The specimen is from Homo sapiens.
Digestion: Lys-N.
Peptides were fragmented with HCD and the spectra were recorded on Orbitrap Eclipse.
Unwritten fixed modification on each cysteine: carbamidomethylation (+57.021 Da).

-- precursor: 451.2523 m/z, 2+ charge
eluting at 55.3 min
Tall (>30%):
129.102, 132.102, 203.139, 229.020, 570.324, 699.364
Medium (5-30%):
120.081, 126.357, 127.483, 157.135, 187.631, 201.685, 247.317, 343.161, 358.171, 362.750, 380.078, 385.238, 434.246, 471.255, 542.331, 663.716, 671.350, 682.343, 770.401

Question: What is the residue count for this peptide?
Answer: 8 amino acid residues.

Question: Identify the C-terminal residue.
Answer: Leucine or isoleucine (L/I)

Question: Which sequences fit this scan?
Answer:
1. KNDLVEAL (0.99)

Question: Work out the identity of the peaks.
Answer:
* 132.102 = y1
* 203.139 = y2
* 343.161 = internal NDL
* 358.171 = b3
* 471.255 = b4
* 542.331 = a5
* 570.324 = b5
* 682.343 = b6-NH3
* 699.364 = b6
* 770.401 = b7

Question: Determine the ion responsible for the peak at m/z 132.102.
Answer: The annotation at m/z 132.102 is y1, which stands for the last residue (L), charge 1+.

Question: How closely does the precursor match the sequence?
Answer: With a calculated m/z of 451.2531, the error comes to -1.8 ppm.

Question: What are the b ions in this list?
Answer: b3, b4, b5, b6 and b7.

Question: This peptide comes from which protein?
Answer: F-actin-capping protein subunit beta (CAPZB, P47756), residues 259 to 266.